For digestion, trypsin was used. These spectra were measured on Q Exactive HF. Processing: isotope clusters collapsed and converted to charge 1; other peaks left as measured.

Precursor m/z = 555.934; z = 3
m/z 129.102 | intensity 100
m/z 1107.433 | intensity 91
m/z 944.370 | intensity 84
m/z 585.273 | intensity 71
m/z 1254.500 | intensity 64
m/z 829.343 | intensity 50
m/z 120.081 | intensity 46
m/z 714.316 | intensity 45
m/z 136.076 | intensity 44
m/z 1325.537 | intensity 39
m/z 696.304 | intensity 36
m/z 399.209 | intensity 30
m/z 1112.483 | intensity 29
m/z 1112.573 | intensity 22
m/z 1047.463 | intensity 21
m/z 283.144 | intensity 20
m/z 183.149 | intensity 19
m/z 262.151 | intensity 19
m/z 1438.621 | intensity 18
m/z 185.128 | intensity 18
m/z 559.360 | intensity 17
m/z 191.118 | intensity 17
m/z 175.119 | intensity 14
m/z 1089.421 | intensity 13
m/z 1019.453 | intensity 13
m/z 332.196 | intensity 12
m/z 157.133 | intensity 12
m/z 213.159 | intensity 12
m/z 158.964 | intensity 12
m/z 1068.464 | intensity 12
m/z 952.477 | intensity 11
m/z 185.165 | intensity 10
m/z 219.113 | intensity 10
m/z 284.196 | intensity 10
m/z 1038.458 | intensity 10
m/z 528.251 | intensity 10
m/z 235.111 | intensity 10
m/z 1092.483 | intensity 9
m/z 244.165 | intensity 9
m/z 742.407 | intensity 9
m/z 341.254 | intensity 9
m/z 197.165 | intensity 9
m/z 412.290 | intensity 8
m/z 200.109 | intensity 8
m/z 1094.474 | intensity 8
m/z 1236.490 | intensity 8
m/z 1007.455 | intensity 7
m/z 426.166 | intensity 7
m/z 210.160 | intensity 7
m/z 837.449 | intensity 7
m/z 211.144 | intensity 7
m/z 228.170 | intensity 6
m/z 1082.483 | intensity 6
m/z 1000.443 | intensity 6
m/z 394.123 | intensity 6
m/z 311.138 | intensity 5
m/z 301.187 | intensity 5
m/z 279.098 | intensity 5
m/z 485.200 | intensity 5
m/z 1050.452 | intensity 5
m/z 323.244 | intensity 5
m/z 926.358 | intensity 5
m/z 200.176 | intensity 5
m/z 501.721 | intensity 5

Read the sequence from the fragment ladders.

The precursor, m/z 555.934 with charge state 3+, has neutral mass 1664.780 Da.

y ions, from the C-terminus, starting at water plus a proton (19.018):
y1 175.119: +156.101 = R
y2 262.151: +87.032 = S
y3 399.209: +137.058 = H
y4 528.251: +129.042 = E
y5 585.273: +57.022 = G
y6 714.316: +129.043 = E
y7 829.343: +115.027 = D
y8 944.370: +115.027 = D
y9 1107.433: +163.063 = Y
y10 1254.500: +147.067 = F
y11 1325.537: +71.037 = A
y12 1438.621: +113.084 = L/I
Between the last y ion and the whole peptide (MH+): 227.17 = maybe K + V; order not shown

From a start of one proton (1.007), the b ions read from the N-terminal end:
b2 228.170: +227.163 = maybe K + V; order not shown
b3 341.254: +113.084 = L/I
b4 412.290: +71.036 = A
b5 559.360: +147.070 = F
b7 837.449: +278.089 = maybe D + Y, or F + M, or M + M(+15.99); order not shown
b8 952.477: +115.028 = D

Combined: <227.163>LAFYDDEGEHSR. These steps give only the mass of each gap. Read L as L or I.

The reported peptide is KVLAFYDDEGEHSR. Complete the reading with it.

- KV: calculated 227.163, observed 227.163
The peptide's calculated mass is 1664.779 Da.

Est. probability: 0.99
Annotation:
* 175.12 = y1
* 262.15 = y2
* 399.21 = y3
* 200.11 = y3^2+
* 528.25 = y4
* 585.27 = y5
* 714.32 = y6
* 829.34 = y7
* 944.37 = y8
* 1107.43 = y9
* 1254.50 = y10
* 1325.54 = y11
* 1438.62 = y12
* 228.17 = b2
* 341.25 = b3
* 412.29 = b4
* 559.36 = b5
* 837.45 = b7
* 952.48 = b8
* 696.30 = y6-18
* 926.36 = y8-18
* 1089.42 = y9-18
* 1236.49 = y10-18
* 210.16 = b2-18
* 211.14 = b2-17
* 323.24 = b3-18
* 200.18 = a2
* 157.13 = internal LA-28
* 185.13 = internal LA
* 185.17 = internal VL-28
* 191.12 = internal AF-28
* 213.16 = internal VL
* 219.11 = internal AF
* 279.10 = internal YD
* 283.14 = internal FY-28
* 284.20 = internal VLA
* 311.14 = internal FY
* 332.20 = internal LAF
* 394.12 = internal YDD
* 426.17 = internal FYD
* 120.08 = immonium F
* 136.08 = immonium Y